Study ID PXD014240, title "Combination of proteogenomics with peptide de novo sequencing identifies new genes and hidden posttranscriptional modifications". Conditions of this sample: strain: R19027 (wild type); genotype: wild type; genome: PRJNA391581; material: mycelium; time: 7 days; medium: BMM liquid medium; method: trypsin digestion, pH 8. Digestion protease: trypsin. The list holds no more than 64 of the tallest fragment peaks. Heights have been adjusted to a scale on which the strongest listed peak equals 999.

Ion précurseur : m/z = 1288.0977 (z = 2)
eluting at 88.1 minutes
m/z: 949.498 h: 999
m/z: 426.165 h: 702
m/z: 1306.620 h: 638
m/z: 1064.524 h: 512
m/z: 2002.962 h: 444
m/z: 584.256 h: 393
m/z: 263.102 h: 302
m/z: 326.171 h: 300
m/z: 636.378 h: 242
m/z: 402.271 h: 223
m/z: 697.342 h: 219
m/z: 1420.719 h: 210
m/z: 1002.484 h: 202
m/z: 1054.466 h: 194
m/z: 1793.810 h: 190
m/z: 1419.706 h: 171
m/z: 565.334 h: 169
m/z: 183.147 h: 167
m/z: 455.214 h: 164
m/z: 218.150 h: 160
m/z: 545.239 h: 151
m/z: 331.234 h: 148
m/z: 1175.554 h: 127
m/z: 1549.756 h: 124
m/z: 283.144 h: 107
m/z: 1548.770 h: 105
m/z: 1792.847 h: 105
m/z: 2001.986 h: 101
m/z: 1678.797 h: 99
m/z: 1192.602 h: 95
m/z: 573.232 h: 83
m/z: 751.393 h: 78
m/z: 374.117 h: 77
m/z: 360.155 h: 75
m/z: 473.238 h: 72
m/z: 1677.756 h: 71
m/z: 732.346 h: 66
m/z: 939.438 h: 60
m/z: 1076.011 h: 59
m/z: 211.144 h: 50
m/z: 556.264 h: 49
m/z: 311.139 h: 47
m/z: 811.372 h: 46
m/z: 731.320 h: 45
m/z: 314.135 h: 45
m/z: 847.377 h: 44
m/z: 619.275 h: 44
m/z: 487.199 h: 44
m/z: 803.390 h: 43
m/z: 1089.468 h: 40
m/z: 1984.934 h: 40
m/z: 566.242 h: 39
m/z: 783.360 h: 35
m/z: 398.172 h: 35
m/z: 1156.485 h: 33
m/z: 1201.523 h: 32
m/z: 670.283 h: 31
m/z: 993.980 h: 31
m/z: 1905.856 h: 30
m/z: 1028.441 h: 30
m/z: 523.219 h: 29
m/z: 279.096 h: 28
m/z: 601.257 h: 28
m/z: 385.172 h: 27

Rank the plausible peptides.
FDYFPIDEEINQDPTDAYALAK, near certain

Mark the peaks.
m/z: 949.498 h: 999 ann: y9
m/z: 426.165 h: 702 ann: b3
m/z: 1306.620 h: 638 ann: y12
m/z: 1064.524 h: 512 ann: y10
m/z: 2002.962 h: 444 ann: y18
m/z: 584.256 h: 393 ann: int PIDEE
m/z: 263.102 h: 302 ann: b2
m/z: 326.171 h: 300 ann: int PID
m/z: 636.378 h: 242 ann: y6
m/z: 402.271 h: 223 ann: y4
m/z: 697.342 h: 219 ann: int PIDEEI
m/z: 1420.719 h: 210 ann: y13 isotope
m/z: 1002.484 h: 202 ann: ?
m/z: 1054.466 h: 194 ann: ?
m/z: 1793.810 h: 190 ann: ?
m/z: 1419.706 h: 171 ann: y13
m/z: 565.334 h: 169 ann: y5
m/z: 183.147 h: 167 ann: int PI-CO
m/z: 455.214 h: 164 ann: int PIDE
m/z: 218.150 h: 160 ann: y2
m/z: 545.239 h: 151 ann: a4
m/z: 331.234 h: 148 ann: y3
m/z: 1175.554 h: 127 ann: y11-NH3
m/z: 1549.756 h: 124 ann: ?
m/z: 283.144 h: 107 ann: int YF-CO
m/z: 1548.770 h: 105 ann: y14
m/z: 1792.847 h: 105 ann: y16
m/z: 2001.986 h: 101 ann: ?
m/z: 1678.797 h: 99 ann: ?
m/z: 1192.602 h: 95 ann: y11
m/z: 573.232 h: 83 ann: b4
m/z: 751.393 h: 78 ann: y7
m/z: 374.117 h: 77 ann: int DEE
m/z: 360.155 h: 75 ann: ?
m/z: 473.238 h: 72 ann: int FPID
m/z: 1677.756 h: 71 ann: ?
m/z: 732.346 h: 66 ann: ?
m/z: 939.438 h: 60 ann: ?
m/z: 1076.011 h: 59 ann: ?
m/z: 211.144 h: 50 ann: int PI
m/z: 556.264 h: 49 ann: ?
m/z: 311.139 h: 47 ann: int YF
m/z: 811.372 h: 46 ann: ?
m/z: 731.320 h: 45 ann: ?
m/z: 314.135 h: 45 ann: int DPT
m/z: 847.377 h: 44 ann: ?
m/z: 619.275 h: 44 ann: int PTDAYA
m/z: 487.199 h: 44 ann: int IDEE
m/z: 803.390 h: 43 ann: ?
m/z: 1089.468 h: 40 ann: ?
m/z: 1984.934 h: 40 ann: y18-H2O
m/z: 566.242 h: 39 ann: ?
m/z: 783.360 h: 35 ann: b6
m/z: 398.172 h: 35 ann: a3
m/z: 1156.485 h: 33 ann: b9
m/z: 1201.523 h: 32 ann: ?
m/z: 670.283 h: 31 ann: b5
m/z: 993.980 h: 31 ann: ?
m/z: 1905.856 h: 30 ann: ?
m/z: 1028.441 h: 30 ann: ?
m/z: 523.219 h: 29 ann: int DYFP
m/z: 279.096 h: 28 ann: int DY
m/z: 601.257 h: 28 ann: ?
m/z: 385.172 h: 27 ann: int PTDA

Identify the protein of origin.
NAD-dependent epimerase/dehydratase domain-containing protein (SMACR_08813, A0A8S8ZDX6), residues 128 to 149.